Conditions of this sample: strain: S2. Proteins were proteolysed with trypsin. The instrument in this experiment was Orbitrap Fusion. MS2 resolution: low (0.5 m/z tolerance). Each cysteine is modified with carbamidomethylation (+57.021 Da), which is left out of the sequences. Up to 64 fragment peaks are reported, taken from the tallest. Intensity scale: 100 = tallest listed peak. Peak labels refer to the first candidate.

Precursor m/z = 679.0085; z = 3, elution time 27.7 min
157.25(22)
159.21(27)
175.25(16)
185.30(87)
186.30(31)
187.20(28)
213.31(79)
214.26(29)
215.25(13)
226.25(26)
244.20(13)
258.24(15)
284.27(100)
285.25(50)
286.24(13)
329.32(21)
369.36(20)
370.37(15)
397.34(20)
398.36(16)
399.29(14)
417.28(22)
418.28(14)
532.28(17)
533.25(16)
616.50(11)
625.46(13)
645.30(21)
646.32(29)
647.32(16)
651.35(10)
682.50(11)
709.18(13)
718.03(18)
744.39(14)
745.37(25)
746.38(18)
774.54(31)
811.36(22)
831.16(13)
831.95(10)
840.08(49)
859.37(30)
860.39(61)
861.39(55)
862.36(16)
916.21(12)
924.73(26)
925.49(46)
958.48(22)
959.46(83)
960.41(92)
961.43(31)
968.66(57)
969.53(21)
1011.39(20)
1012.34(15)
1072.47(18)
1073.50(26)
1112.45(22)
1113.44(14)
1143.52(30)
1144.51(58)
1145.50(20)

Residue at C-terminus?
Arginine, i.e. R.

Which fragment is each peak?
| m/z | ion |
|---|---|
| 175.25 | y1 +R |
| 651.35 | y5 |
| 811.36 | y6 +C |
| 1011.39 | y8 +SI |
| 1112.45 | y9 +T |
| 625.46 | y10(2+) +H |
| 682.50 | y11(2+) +N |
| 718.03 | y12(2+) +A |
| 774.54 | y13(2+) +L |
| 840.08 | y14(2+) +M |
| 968.66 | y17(2+) +SGL |
| 646.32 | y17(3+) |
| 244.20 | b3 +VSG |
| 159.21 | a2 |
| 226.25 | y3(2+) or b3-18 |
| 1012.34 | y8+i |
| 1113.44 | y9+i |

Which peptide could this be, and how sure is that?
VSGLMLANHTSICSLFER - 99%

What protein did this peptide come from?
Tubulin gamma-1 chain (gammaTub23C, P23257, Drosophila melanogaster), residues 378 to 395.

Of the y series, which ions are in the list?
y1, y5, y6, y8, y9, y10, y11, y12, y13, y14 and y17.

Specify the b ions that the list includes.
b3.